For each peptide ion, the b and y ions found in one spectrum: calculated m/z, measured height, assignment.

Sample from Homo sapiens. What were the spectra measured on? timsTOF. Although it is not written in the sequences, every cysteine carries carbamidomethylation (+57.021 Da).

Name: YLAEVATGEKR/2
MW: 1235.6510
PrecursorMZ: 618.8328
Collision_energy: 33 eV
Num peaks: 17
277.155 36 b(2)
303.214 23 y(2)
348.192 38 b(3)
432.257 10 y(3)
477.234 22 b(4)
489.278 10 y(4)
576.303 12 b(5)
590.326 44 y(5)
647.340 10 b(6)
661.363 100 y(6)
748.388 7 b(7)
760.431 25 y(7)
805.409 8 b(8)
889.474 62 y(8)
934.452 12 b(9)
960.511 23 y(9)
1073.595 14 y(10)

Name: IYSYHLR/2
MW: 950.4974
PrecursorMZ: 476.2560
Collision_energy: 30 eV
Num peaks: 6
288.203 100 y(2)
425.262 51 y(3)
588.325 76 y(4)
664.309 74 b(5)
675.357 64 y(5)
838.421 92 y(6)

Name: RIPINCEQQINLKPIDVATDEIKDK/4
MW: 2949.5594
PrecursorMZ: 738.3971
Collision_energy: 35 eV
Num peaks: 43
262.140 32 y(2)
270.192 46 b(2)
297.690 86 b(5)++
377.705 66 b(6)++
390.235 32 y(3)
424.722 65 y(7)++
442.226 69 b(7)++
460.240 67 y(8)++
480.329 65 b(4)
503.319 26 y(4)
506.256 63 b(8)++
509.774 65 y(9)++
567.288 69 y(10)++
570.285 67 b(9)++
594.372 93 b(5)
623.830 100 y(11)++
626.827 59 b(10)++
632.361 27 y(5)
672.356 53 y(12)++
683.848 48 b(11)++
736.404 45 y(13)++
740.390 25 b(12)++
747.388 90 y(6)
754.403 15 b(6)
792.946 40 y(14)++
804.438 19 b(13)++
848.436 91 y(7)
849.967 52 y(15)++
883.445 34 b(7)
906.509 33 y(16)++
909.506 33 b(15)++
919.473 29 y(8)
967.020 38 b(16)++
970.539 31 y(17)++
1011.504 64 b(8)
1016.554 39 b(17)++
1018.542 25 y(9)
1034.568 57 y(18)++
1099.089 68 y(19)++
1139.563 33 b(9)
1179.104 69 y(20)++
1224.631 27 b(21)++
1343.705 60 y(12)

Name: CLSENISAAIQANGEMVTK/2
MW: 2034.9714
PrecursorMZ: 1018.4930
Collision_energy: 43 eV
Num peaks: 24
248.160 50 y(2)
274.122 41 b(2)
347.229 50 y(3)
361.154 65 b(3)
478.269 99 y(4)
490.197 30 b(4)
604.240 28 b(5)
607.312 28 y(5)
664.333 38 y(6)
717.324 47 b(6)
778.376 36 y(7)
804.356 100 b(7)
849.413 40 y(8)
875.393 56 b(8)
946.430 77 b(9)
977.472 35 y(9)
1059.514 19 b(10)
1090.556 38 y(10)
1161.593 23 y(11)
1187.573 45 b(11)
1232.630 30 y(12)
1319.662 42 y(13)
1372.653 27 b(13)
1432.746 40 y(14)

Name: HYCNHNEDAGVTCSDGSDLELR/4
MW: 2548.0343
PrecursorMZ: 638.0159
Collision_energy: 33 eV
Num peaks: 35
288.203 33 y(2)
301.130 9 b(2)
413.656 16 b(6)++
417.246 35 y(3)
452.722 29 y(8)++
461.160 17 b(3)
478.177 16 b(7)++
496.238 21 y(9)++
530.330 25 y(4)
535.691 20 b(8)++
571.209 39 b(9)++
575.203 15 b(4)
576.253 13 y(10)++
599.720 100 b(10)++
626.777 15 y(11)++
645.357 48 y(5)
649.254 39 b(11)++
699.778 53 b(12)++
712.262 9 b(5)
732.389 22 y(6)
779.794 10 b(13)++
789.410 17 y(7)
823.310 13 b(14)++
826.305 13 b(6)
862.376 10 y(16)++
904.437 23 y(8)
909.334 24 b(16)++
919.397 6 y(17)++
952.850 13 b(17)++
991.469 10 y(9)
1070.375 6 b(8)
1141.412 7 b(9)
1198.433 17 b(10)
1252.547 17 y(11)
1297.501 6 b(11)

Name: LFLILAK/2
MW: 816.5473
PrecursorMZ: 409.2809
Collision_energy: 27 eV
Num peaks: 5
331.234 27 y(3)
374.244 40 b(3)
444.318 45 y(4)
557.402 100 y(5)
704.471 44 y(6)

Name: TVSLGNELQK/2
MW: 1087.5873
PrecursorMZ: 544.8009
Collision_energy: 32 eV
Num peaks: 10
275.171 39 y(2)
288.155 46 b(3)
517.298 64 y(4)
631.341 65 y(5)
688.362 38 y(6)
701.346 84 b(7)
801.446 36 y(7)
814.430 14 b(8)
888.479 100 y(8)
942.489 35 b(9)

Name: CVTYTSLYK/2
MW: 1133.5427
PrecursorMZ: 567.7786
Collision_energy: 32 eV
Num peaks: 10
260.106 39 b(2)
310.176 65 y(2)
361.154 61 b(3)
423.260 57 y(3)
510.292 61 y(4)
611.340 68 y(5)
712.297 44 b(6)
774.403 85 y(6)
875.451 100 y(7)
974.519 23 y(8)

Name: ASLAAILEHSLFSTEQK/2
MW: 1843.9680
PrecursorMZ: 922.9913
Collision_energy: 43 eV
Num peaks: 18
343.198 65 b(4)
414.235 50 b(5)
505.262 49 y(4)
527.319 61 b(6)
592.294 84 y(5)
640.403 100 b(7)
739.362 25 y(6)
769.445 43 b(8)
852.446 70 y(7)
906.504 31 b(9)
939.478 51 y(8)
1076.537 58 y(9)
1106.620 20 b(11)
1205.580 74 y(10)
1253.689 49 b(12)
1318.664 85 y(11)
1431.748 24 y(12)
1570.811 22 b(15)

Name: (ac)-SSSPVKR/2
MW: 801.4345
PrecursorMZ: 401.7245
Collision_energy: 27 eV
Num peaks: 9
303.214 7 y(2)
304.114 2 b(3)
401.167 5 b(4)
402.282 22 y(3)
499.335 100 y(4)
500.235 1 b(5)
586.367 25 y(5)
628.330 1 b(6)
673.399 7 y(6)